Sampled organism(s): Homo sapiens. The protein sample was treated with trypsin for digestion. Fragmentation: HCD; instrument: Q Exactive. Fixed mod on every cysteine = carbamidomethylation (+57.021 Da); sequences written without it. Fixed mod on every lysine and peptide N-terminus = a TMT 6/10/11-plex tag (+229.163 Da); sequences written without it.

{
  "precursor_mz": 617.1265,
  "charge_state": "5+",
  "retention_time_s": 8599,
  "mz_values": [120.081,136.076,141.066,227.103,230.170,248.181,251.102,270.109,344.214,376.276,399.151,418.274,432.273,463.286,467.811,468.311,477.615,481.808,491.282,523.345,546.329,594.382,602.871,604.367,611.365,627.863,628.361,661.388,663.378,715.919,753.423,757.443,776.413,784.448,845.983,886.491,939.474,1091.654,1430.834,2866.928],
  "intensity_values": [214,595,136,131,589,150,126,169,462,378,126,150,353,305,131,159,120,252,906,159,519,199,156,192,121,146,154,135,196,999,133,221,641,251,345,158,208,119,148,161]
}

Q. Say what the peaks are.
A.
| m/z | ion |
|---|---|
| 120.081 | F immonium |
| 136.076 | Y immonium |
| 227.103 | int. PE |
| 230.170 | cleaved tag |
| 344.214 | b1 |
| 418.274 | y5²⁺ |
| 463.286 | a2 |
| 477.615 | y10³⁺ |
| 491.282 | b2 |
| 546.329 | y7²⁺ |
| 602.871 | y8²⁺ |
| 604.367 | b3 |
| 661.388 | b4 |
| 715.919 | y10²⁺ |
| 776.413 | b5 |
| 784.448 | y11²⁺ |
| 939.474 | b6 |
| 1091.654 | y7 |
| 1430.834 | y10 |

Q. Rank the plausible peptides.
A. NFIGDYIGM(ox)EEHPELQQFVGKR
Probability correct: 90%